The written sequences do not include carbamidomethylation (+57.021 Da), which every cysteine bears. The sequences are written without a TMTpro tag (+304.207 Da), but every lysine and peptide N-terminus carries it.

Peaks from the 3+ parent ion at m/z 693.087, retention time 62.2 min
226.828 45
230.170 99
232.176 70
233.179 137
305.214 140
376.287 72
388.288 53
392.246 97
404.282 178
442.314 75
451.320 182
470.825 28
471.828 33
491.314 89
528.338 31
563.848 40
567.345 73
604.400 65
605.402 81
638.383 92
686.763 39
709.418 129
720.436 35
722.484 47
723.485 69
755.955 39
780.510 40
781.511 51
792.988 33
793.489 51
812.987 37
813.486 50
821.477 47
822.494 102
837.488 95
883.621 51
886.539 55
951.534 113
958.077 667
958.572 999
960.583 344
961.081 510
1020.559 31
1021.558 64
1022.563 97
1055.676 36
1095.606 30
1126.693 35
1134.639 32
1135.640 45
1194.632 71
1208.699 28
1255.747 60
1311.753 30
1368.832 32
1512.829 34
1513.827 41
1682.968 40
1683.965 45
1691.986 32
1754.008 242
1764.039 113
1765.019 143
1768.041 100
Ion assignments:
- y1, 451.320
- y4, 1126.693
- y4^2, 563.848
- y5, 1255.747
- y9^2, 837.488
- b1, 404.282
- b2, 491.314
- b3, 604.400
- b5, 822.494
- b6, 951.534
- a1, 376.287
- intact tag, 305.214
Possible sequences:
#1 VSIAFEDKQK - likely
#2 VSIAFEDQKK - long shot
The peaks leave doubt about the order of one residue pair.
Measured neutral mass: 2076.239 Da

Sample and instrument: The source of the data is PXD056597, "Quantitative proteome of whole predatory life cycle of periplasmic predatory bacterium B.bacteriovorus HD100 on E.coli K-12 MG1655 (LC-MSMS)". The sample analysed here came from Bdellovibrio bacteriovorus HD100. enzyme=trypsin. The experiment used Orbitrap Fusion Lumos as its mass spectrometer.